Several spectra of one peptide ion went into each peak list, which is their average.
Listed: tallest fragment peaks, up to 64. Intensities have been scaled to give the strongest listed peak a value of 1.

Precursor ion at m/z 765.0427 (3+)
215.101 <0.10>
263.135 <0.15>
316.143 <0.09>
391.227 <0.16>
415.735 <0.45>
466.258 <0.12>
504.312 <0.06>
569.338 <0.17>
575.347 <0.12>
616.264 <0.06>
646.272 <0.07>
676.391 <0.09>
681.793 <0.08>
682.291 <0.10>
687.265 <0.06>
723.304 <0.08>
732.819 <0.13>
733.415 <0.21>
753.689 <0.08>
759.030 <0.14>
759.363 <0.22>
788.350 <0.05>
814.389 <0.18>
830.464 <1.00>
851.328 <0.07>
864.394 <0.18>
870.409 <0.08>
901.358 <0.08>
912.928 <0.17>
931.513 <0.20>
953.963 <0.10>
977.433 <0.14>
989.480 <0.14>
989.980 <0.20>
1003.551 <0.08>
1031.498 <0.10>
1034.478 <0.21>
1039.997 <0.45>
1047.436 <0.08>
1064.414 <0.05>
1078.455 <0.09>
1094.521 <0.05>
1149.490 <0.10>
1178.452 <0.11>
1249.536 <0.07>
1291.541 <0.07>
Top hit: DVTADDFHYGGLATPGTALKPF
How sure: very high
Mods: none
Monoisotopic mass: 2292.1063 Da
Share of listed intensity explained: 70%
Bond coverage: 15 of 21
Matched peaks: [(830.464, "y_8"), (415.735, "y_8²⁺"), (1039.997, "y_20²⁺"), (759.363, "prec-NH3³⁺"), (733.415, "y_7"), (989.980, "y_19²⁺ 13C"), (931.513, "y_9"), (391.227, "y_3"), (263.135, "y_2"), (989.480, "y_19²⁺"), (759.030, "prec-H2O³⁺"), (466.258, "y_9²⁺"), (575.347, "y_5"), (1178.452, "b_11"), (1031.498, "y_20-NH3²⁺"), (215.101, "b_2"), (953.963, "y_18²⁺"), (682.291, "b_13²⁺ 13C"), (676.391, "y_6"), (316.143, "b_3"), (681.793, "b_13²⁺"), (723.304, "b_14-H2O²⁺"), (901.358, "b_8"), (646.272, "b_12²⁺"), (1291.541, "b_12"), (504.312, "y_4"), (1064.414, "b_9")]

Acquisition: The sample was obtained from Zea mays. The spectra were recorded with CID fragmentation.